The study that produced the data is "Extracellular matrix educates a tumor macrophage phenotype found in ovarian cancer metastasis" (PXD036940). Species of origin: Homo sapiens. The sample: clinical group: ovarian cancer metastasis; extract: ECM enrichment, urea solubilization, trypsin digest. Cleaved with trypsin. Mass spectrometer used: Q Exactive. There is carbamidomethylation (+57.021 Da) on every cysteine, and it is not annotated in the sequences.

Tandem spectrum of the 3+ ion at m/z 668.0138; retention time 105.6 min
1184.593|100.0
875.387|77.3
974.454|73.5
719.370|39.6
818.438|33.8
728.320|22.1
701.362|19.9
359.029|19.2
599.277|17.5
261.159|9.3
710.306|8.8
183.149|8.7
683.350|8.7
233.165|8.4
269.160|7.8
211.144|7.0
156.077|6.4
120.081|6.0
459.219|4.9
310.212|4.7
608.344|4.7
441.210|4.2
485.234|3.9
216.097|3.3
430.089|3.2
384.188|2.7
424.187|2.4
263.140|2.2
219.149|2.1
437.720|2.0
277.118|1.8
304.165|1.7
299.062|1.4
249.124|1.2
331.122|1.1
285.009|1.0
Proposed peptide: IFVGSSQVPIVFENTDLH
Estimated confidence: 0.99
Modifications: none | Molecular formula: C92H140N22O28 | Error: -0.6 ppm | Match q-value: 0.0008 | From protein: Nidogen-1 (NID1, P14543) | Residues: 442-459 | Measured neutral mass: 2001.020 Da | Termini: one end was not made by the enzyme
Peak annotations: y10+ (1184.593) | y7+ (875.387) | y8+ (974.454) | b7+ (719.370) | b8+ (818.438) | y6+ (728.320) | b7-H2O+ (701.362) | y5+ (599.277) | b2+ (261.159) | y6-H2O+ (710.306) | int PI-CO (183.149) | a2+ (233.165) | y2+ (269.160) | int PI (211.144) | y1+ (156.077) | imm F (120.081) | int VPI (310.212) | y4+ (485.234) | int SQ (216.097) | y3+ (384.188) | int FE (277.118) | int FVG (304.165) | int FE-CO (249.124) | int NTD (331.122)